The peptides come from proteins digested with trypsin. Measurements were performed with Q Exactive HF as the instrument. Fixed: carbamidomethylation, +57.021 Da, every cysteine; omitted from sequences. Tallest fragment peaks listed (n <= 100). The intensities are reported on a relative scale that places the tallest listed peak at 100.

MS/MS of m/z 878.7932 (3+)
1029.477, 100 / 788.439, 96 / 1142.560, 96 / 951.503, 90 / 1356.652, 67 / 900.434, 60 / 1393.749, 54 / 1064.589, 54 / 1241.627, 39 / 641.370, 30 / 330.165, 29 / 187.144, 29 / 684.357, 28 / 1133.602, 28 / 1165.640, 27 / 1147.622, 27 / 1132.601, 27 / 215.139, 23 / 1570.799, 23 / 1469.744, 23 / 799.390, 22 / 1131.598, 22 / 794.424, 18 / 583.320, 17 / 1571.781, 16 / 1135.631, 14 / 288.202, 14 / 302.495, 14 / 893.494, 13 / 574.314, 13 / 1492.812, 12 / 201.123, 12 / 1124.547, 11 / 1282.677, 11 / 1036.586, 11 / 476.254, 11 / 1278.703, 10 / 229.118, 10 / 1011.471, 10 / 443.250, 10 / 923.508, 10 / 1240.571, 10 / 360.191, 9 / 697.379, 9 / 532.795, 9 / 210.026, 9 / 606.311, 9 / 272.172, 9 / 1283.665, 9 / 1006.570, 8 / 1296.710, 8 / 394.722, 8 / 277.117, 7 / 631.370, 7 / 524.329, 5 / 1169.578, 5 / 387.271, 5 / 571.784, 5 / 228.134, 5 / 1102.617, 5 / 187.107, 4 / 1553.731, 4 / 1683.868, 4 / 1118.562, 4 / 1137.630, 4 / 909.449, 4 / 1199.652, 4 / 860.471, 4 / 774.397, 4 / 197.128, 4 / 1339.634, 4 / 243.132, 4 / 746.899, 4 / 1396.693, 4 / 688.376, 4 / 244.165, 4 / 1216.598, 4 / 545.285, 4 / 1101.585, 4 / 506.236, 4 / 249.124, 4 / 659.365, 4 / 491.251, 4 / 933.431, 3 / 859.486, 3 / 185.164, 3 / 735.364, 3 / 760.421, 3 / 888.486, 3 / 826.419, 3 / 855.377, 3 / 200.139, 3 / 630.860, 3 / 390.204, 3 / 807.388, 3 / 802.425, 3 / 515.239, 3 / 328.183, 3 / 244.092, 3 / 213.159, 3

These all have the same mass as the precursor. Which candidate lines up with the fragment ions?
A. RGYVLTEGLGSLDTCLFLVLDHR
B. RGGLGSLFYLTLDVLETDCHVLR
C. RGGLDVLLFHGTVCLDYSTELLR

Best fit: B
The b and y ion matches total 2 for A, 31 for B and 6 for C.

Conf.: 0.99
Interpreted peaks: {"185.164": "int. VL-28", "187.144": "int. LT-28", "197.128": "int. LT-18", "201.123": "int. SL", "213.159": "int. VL", "215.139": "int. LT", "228.134": "int. GGL", "229.118": "int. LD", "243.132": "int. LE", "288.202": "y(2)", "328.183": "int. LDV", "330.165": "int. TLD", "387.271": "y(3)", "394.722": "b(8)^2", "443.250": "int. LTLD", "476.254": "b(9)^2", "506.236": "y(8)-18^2", "515.239": "y(8)^2", "524.329": "y(4)", "532.795": "b(10)^2", "571.784": "y(9)^2", "574.314": "b(11)-18^2", "583.320": "b(11)^2", "630.860": "b(12)-18^2", "641.370": "b(7)", "684.357": "y(5)", "688.376": "b(13)-18^2", "697.379": "b(13)^2", "735.364": "y(12)^2", "746.899": "b(14)^2", "788.439": "b(8)", "799.390": "y(6)", "900.434": "y(7)", "923.508": "a(9)", "951.503": "b(9)", "1011.471": "y(8)-18", "1029.477": "y(8)", "1036.586": "a(10)", "1064.589": "b(10)", "1124.547": "b(20)^2", "1142.560": "y(9)", "1147.622": "b(11)-18", "1165.640": "b(11)", "1241.627": "y(10)", "1278.703": "b(12)", "1339.634": "y(11)-17", "1356.652": "y(11)", "1393.749": "b(13)", "1469.744": "y(12)", "1492.812": "b(14)", "1570.799": "y(13)", "1683.868": "y(14)"}